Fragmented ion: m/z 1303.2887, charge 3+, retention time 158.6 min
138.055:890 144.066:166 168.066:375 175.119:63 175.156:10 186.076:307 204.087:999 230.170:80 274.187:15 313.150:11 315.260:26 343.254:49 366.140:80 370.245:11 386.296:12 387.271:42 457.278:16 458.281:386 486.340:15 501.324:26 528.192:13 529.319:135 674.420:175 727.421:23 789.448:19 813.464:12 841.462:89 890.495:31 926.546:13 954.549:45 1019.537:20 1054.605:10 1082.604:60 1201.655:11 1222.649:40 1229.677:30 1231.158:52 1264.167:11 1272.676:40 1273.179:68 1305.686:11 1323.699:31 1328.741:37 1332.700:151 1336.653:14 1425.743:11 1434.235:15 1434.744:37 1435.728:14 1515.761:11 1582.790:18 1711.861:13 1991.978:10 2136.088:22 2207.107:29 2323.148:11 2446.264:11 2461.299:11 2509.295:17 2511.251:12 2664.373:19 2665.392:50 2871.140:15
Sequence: (tmt)-LDAPTNLQFVNETDSTVLVR with an N-glycan of about 1445 Da, composition not settled, taking the precursor as the M+2 isotope peak (probable, 90%)
Precursor neutral mass: 3906.844 Da
Explained peaks: 138.055 [oxonium HexNAc fragment], 144.066 [oxonium HexNAc fragment], 168.066 [oxonium HexNAc-2H2O], 175.119 [y1], 186.076 [oxonium HexNAc-H2O], 204.087 [oxonium HexNAc], 230.170 [tag ion], 274.187 [y2], 313.150 [internal PTN], 315.260 [a1], 343.254 [b1], 366.140 [oxonium HexHexNAc], 370.245 [y3-NH3], 387.271 [y3], 458.281 [b2], 486.340 [y4], 501.324 [a3], 528.192 [oxonium Hex2HexNAc], 529.319 [b3], 674.420 [y6], 727.421 [b5], 789.448 [y7], 813.464 [a6], 841.462 [b6], 890.495 [y8], 926.546 [a7], 954.549 [b7], 1019.537 [y9], 1054.605 [a8], 1082.604 [b8], 1229.677 [b9], 1231.158 [Y0++], 1328.741 [b10], 1332.700 [Y1++], 1434.235 [Y2++], 1434.744 [Y2++ M+1], 2461.299 [Y0], 2664.373 [Y1], 2665.392 [Y1 M+1]

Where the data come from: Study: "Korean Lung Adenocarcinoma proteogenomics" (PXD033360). Organism(s): Homo sapiens. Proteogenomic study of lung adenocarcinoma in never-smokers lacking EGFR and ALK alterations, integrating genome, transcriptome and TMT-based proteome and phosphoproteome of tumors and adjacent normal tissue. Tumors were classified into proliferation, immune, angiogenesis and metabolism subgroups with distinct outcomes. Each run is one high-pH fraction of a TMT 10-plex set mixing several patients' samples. Conditions of this sample: material: lung tissue; clinical group: never-smoker lung adenocarcinoma without EGFR or ALK alteration; extract: tryptic peptides, high-pH reversed-phase fraction, global proteome; fraction: 8. The digestion used trypsin. Tandem mass spectra were obtained on Q Exactive by means of HCD fragmentation.